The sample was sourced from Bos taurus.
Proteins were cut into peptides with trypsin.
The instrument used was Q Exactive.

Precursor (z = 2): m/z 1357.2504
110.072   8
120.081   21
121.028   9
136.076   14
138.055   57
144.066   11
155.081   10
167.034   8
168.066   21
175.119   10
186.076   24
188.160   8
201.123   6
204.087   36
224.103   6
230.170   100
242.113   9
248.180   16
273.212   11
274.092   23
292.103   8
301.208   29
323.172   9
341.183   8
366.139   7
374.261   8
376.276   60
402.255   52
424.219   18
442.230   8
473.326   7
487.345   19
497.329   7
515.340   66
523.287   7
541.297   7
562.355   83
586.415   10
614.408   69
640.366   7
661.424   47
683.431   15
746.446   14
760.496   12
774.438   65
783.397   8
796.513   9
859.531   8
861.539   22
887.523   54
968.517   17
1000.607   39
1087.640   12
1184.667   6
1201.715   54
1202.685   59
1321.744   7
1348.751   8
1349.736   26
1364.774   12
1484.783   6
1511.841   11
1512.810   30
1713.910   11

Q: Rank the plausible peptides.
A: {"(+229.16)-ATLVC(+57.02)LISDFYPGSVTVVWK(+229.16)": 0.99}

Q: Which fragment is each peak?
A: 120.081 imm(F); 136.076 imm(Y); 155.081 int PG; 201.123 int IS; 224.103 int PGS-H2O; 230.170 cleaved tag; 242.113 int PGS; 273.212 a1+; 301.208 b1+; 341.183 int PGSV; 374.261 a2+; 376.276 y1+; 402.255 b2+; 442.230 int PGSVT; 487.345 a3+; 497.329 b3-H2O+; 515.340 b3+; 541.297 int PGSVTV; 562.355 y2+; 586.415 a4+; 614.408 b4+; 661.424 y3+; 746.446 a5+; 760.496 y4+; 774.438 b5+; 859.531 a6+; 861.539 y5+; 887.523 b6+; 1000.607 b7+; 1087.640 b8+; 1201.715 y9+; 1321.744 a10+; 1348.751 parent-NH3++; 1349.736 b10+; 1364.774 y10+; 1511.841 y11+; 1512.810 b11+; 1713.910 y13+

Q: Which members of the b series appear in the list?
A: b1, b2, b3, b4, b5, b6, b7, b8, b10 and b11.

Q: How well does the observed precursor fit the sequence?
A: Calculated m/z: 1357.2556; error: -3.8 ppm.

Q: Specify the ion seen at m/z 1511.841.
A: At m/z 1511.841: y11+, corresponding to the last 11 residues (FYPGSVTVVWK), charge 1+.

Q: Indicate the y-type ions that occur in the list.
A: y1, y2, y3, y4, y5, y9, y10, y11 and y13.